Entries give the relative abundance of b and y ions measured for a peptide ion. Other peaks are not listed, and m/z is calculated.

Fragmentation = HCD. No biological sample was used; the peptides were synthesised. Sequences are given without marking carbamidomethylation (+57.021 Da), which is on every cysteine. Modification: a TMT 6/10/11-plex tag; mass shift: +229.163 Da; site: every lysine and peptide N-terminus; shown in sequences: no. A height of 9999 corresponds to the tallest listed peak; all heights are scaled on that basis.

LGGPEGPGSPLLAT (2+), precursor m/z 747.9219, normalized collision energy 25
120.066/549 y1,191.103/1099 y2
304.187/659 y3,343.254/879 b1
400.276/659 b2,457.297/1648 b3
514.324/2527 y5,554.350/330 b4
601.356/110 y6,658.377/110 y7
683.393/8241 b5,740.414/9999 b6
755.430/220 y8

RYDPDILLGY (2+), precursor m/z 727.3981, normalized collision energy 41
182.081/900 y1,239.103/700 y2
386.271/500 b1,438.724/9999 b5^2+
495.266/1000 b6^2+,549.335/200 b2
551.808/700 b7^2+,664.362/3701 b3
761.414/100 b4,876.441/4899 b5
989.525/1300 b6,1102.609/500 b7

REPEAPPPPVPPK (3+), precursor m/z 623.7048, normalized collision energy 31
237.168/300 y2^2+,258.161/200 b2^2+
285.694/5097 y3^2+,371.208/600 b4^2+
376.276/2099 y1,386.271/100 b1
406.727/1000 b5^2+,432.281/2600 y6^2+
455.253/7099 b6^2+,473.328/1999 y2
480.808/1999 y7^2+,503.780/9701 b7^2+
515.314/400 b2,529.334/3701 y8^2+
552.306/5800 b8^2+,564.853/100 y9^2+
570.381/9999 y3,600.832/2300 b9^2+
650.367/6601 b10^2+,669.450/700 y4
677.900/100 y11^2+,698.893/200 b11^2+
741.409/900 b4,742.422/200 y12^2+
766.502/2300 y5,812.446/3100 b5
863.555/3300 y6,909.499/900 b6
960.608/900 y7,1006.552/400 b7
1057.661/200 y8,1299.726/1600 b10

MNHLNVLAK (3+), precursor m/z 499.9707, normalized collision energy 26
280.702/100 y3^2+,306.660/3200 b3^2+
363.202/2600 b4^2+,376.276/1500 y1
420.223/9999 b5^2+,447.313/5800 y2
469.758/6801 b6^2+,475.254/600 b2
526.300/1500 b7^2+,560.397/6098 y3
561.818/300 b8^2+,612.313/3401 b3
659.465/2099 y4,725.397/600 b4
773.508/3501 y5,839.440/200 b5
886.592/200 y6,938.508/100 b6

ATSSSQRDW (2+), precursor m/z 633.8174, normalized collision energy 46
205.097/2199 y1,301.207/4699 b1
320.124/1999 y2,402.255/3501 b2
474.259/1999 b7^2+,476.225/1000 y3
489.287/6899 b3,531.773/900 b8^2+
576.319/9999 b4,663.351/5097 b5
691.316/700 y5,778.348/1600 y6
791.410/2800 b6,966.428/800 y8

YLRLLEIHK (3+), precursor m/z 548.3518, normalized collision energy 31
257.171/5297 y2^2+,313.713/2600 y3^2+
331.713/2199 b3^2+,376.276/8398 y1
378.234/400 y4^2+,388.255/600 b4^2+
393.234/700 b1,444.797/1100 b5^2+
491.318/500 y6^2+,506.318/900 b2
509.318/9999 b6^2+,513.335/7299 y2
565.860/3000 b7^2+,625.911/1899 y8^2+
626.419/5800 y3,634.390/5297 b8^2+
662.419/500 b3,755.461/1700 y4
868.545/900 y5,981.629/1100 y6
1017.629/2400 b6,1130.714/1800 b7

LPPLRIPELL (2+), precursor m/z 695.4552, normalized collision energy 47
132.102/500 y1,245.186/700 y2
343.254/9999 b1,403.776/1500 b5^2+
440.307/1200 b2,471.281/1000 y4
573.366/200 b8^2+,584.365/200 y5
650.444/700 b4,740.466/400 y6
853.551/200 y7,950.603/1100 y8
1047.656/3000 y9

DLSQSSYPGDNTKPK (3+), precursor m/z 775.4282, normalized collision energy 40
345.197/6000 b1,376.276/1600 y1
415.797/600 y3^2+,458.281/2600 b2
466.321/700 y4^2+,473.328/9999 y2
523.342/2900 y5^2+,545.313/2600 b3
580.856/300 y6^2+,609.366/200 y7^2+
657.893/2800 y8^2+,673.372/2500 b4
739.424/400 y9^2+,760.404/2500 b5
782.940/100 y10^2+,826.456/200 y11^2+
830.586/500 y3,847.436/3200 b6
926.478/300 b13^2+,931.634/300 y4
934.002/200 y13^2+,1010.499/1700 b7
1045.677/600 y5,1164.573/100 b9
1217.725/300 y7,1279.600/700 b10
1314.778/1300 y8,1393.643/200 b11
1494.691/200 b12

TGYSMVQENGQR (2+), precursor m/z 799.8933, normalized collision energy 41
175.119/9999 y1,303.178/800 y2
331.218/3100 b1,360.199/1400 y3
388.239/2800 b2,474.242/4399 y4
551.303/2600 b3,603.284/500 y5
638.335/7402 b4,731.343/1200 y6
769.375/8598 b5,830.411/1200 y7
868.444/3798 b6,961.452/1400 y8
996.502/1999 b7,1048.484/1300 y9
1125.545/900 b8,1211.547/800 y10
1239.588/400 b9,1268.569/2300 y11

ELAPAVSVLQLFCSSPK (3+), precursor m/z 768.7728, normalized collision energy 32
237.168/100 y2^2+,359.213/200 b1
376.276/1100 y1,404.215/300 y5^2+
473.328/9999 y2,477.749/100 y6^2+
543.334/2800 b3,560.361/2900 y3
647.393/3999 y4,711.424/1899 b5
807.423/4899 y5,810.492/2400 b6
897.524/2300 b7,954.492/5297 y6
996.593/2600 b8,1067.576/1800 y7
1109.677/1700 b9,1195.634/800 y8
1237.735/1000 b10,1308.718/200 y9
1350.819/500 b11,1497.888/100 b12

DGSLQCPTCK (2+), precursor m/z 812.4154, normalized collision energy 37
345.197/6401 b1,376.276/3000 y1
402.219/1300 b2,489.251/3501 b3
536.306/1999 y2,602.335/3100 b4
637.354/900 y3,730.393/5497 b5
734.407/9999 y4,890.424/3701 b6
894.438/4599 y5,1022.496/1600 y6
1088.524/600 b8,1135.580/600 y7
1222.612/800 y8,1248.555/600 b9
1279.634/3601 y9

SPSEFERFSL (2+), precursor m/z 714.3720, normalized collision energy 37
132.102/500 y1,219.134/1999 y2
317.202/9999 b1,366.202/400 y3
501.287/1200 b3,522.303/2900 y4
531.775/4099 b7^2+,556.275/200 y9^2+
605.309/500 b8^2+,630.330/6498 b4
648.825/1400 b9^2+,651.346/400 y5
777.398/3000 b5,798.414/2099 y6
906.441/2300 b6,927.457/300 y7
1014.489/600 y8,1111.542/5200 y9

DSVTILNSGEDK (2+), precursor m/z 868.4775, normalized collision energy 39
345.197/5800 b1,376.276/9999 y1
432.229/5497 b2,491.303/2600 y2
531.298/4699 b3,620.345/900 y3
632.345/7099 b4,677.367/2099 y4
745.429/4399 b5,764.399/2400 y5
858.513/2700 b6,878.442/3000 y6
972.556/1000 b7,991.526/3300 y7
1059.588/500 b8,1104.610/1000 y8
1205.657/1200 y9,1245.652/400 b10
1360.679/800 b11,1391.758/500 y11